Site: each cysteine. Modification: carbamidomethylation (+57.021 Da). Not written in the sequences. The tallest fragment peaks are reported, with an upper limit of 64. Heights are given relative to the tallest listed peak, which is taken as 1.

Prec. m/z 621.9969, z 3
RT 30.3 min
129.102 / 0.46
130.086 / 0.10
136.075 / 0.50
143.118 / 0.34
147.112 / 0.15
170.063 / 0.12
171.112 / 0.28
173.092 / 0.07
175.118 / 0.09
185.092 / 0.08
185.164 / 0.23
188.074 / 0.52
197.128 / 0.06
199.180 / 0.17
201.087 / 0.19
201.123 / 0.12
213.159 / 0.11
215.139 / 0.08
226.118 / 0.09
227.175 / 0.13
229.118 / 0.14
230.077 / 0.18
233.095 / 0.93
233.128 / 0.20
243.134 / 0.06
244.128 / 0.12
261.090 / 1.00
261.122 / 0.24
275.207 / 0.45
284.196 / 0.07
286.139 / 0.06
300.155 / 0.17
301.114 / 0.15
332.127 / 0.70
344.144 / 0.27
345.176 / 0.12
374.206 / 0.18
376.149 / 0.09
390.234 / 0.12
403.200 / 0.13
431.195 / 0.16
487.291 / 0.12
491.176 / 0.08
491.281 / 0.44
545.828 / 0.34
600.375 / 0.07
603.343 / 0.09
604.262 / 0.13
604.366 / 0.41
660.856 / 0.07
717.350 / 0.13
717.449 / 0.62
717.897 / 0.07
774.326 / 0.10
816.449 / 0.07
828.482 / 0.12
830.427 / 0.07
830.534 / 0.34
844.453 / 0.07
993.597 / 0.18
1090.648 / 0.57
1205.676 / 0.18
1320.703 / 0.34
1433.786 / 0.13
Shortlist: {"MEAVIDDPYILITDKK": "80%", "MEAVLDDPYILITDKK": "20%"}
Leucine and isoleucine cannot be told apart here.
Interpreted peaks (first sequence):
y1-H2O: 129.10
y1-NH3: 130.09
immonium Y: 136.08
int(AV-CO): 143.12
y1: 147.11
int(AV): 171.11
int(EA-CO): 173.09
int(VI-CO): 185.16
int(IT-H2O): 197.13
int(IL-CO): 199.18
int(EA): 201.09
int(ID-CO): 201.12
int(VI): 213.16
int(IT): 215.14
int(IL): 227.18
int(ID): 229.12
a2: 233.10
int(PY-CO): 233.13
int(DK): 244.13
b2: 261.09
int(PY): 261.12
y2: 275.21
int(AVI): 284.20
int(EAV): 300.16
b3: 332.13
int(IDD): 344.14
int(TDK): 345.18
int(PYI): 374.21
int(DPY): 376.15
y3: 390.23
a4: 403.20
b4: 431.20
int(PYIL): 487.29
int(DDPY): 491.18
y4: 491.28
y9++: 545.83
int(PYILI): 600.38
y10++: 603.34
y5: 604.37
y11++: 660.86
y6: 717.45
b7: 774.33
y7: 830.53
y8: 993.60
y9: 1090.65
y10: 1205.68
y11: 1320.70
y12: 1433.79

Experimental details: Conditions of this sample: organism: SEM1b microbial consortium (Ruminiclostridium thermocellum, Coprothermobacter proteolyticus, Methanothermobacter thermautotrophicus and others); material: cells from culture; medium: spruce cellulose medium; time: 18 h. The enzyme used for digestion was trypsin. Which instrument and fragmentation? Q Exactive and HCD.